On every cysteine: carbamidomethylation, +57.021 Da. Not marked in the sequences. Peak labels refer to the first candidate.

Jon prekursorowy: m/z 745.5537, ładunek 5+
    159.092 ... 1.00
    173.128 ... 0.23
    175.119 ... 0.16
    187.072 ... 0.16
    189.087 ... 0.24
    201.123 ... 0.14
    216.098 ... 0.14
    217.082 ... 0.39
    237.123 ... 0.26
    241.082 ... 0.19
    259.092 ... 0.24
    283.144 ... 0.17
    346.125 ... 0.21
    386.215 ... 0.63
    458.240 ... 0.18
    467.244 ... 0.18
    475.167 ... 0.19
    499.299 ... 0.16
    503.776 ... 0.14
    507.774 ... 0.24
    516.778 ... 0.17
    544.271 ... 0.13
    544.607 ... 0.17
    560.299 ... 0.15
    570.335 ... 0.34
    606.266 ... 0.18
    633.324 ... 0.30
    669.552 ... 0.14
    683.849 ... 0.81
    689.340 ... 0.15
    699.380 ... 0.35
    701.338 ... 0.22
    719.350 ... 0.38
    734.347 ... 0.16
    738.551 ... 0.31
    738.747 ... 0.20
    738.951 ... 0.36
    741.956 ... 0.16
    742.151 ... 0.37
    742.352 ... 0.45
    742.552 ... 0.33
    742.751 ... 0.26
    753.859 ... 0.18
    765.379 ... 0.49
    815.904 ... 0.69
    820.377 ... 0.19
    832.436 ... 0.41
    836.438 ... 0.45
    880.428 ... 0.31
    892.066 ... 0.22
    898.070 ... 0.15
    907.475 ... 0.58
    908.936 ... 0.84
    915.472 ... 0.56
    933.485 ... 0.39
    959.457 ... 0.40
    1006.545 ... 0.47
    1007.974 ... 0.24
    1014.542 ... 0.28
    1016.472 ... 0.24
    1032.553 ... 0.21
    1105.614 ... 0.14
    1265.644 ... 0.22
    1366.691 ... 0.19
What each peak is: 175.119 y1, 386.215 y3, 499.299 y4, 570.335 y5, 699.380 y6, 836.438 y7, 907.475 y8, 1006.545 y9, 503.776 y9^2, 1105.614 y10, 1265.644 y11, 633.324 y11^2, 1366.691 y12, 683.849 y12^2, 765.379 y13^2, 815.904 y14^2, 544.271 y14^3, 880.428 y15^2, 908.936 y16^2, 959.457 y17^2, 1016.472 y18^2, 898.070 y23^3, 606.266 b5, 719.350 b6, 832.436 b7, 933.485 b8, 467.244 b8^2, 1032.553 b9, 516.778 b9^2, 560.299 b10^2, 689.340 b12^2, 753.859 b13^2, 1007.974 y18-17^2, 701.338 b6-18, 915.472 b8-18, 458.240 b8-18^2, 1014.542 b9-18, 507.774 b9-18^2, 283.144 a2, 741.956 precursor-18^5, 742.151 precursor-17^5, 173.128 internal SI-28, 187.072 internal GE, 189.087 internal SE-28, 201.123 internal SI, 216.098 internal NT, 217.082 internal SE, 241.082 internal EE-18, 259.092 internal EE, 346.125 internal SEE, 475.167 internal SEEE, 159.092 imm(W), 544.607 y14^3 13C, 742.352 precursor-17^5 13C, 742.552 precursor-17^5 13C2, 742.751 precursor-17^5 13C3
Peptide matches:
* YFAHSILTVSEEEWNTGETYTCVVAHEALPNR (prob. 99%)
Modified residues: only the fixed ones; Molecular formula: C165H243N43O54S; Intensity explained: 90%; Bond coverage: 25 of 31; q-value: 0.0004; Order taken from the database: Y1-S5, P30-N31

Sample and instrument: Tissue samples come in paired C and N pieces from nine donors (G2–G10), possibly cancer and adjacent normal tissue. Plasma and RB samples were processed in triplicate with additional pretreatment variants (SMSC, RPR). Conditions of this sample: material: plasma. The protease used was trypsin. Tandem mass spectra were obtained by HCD.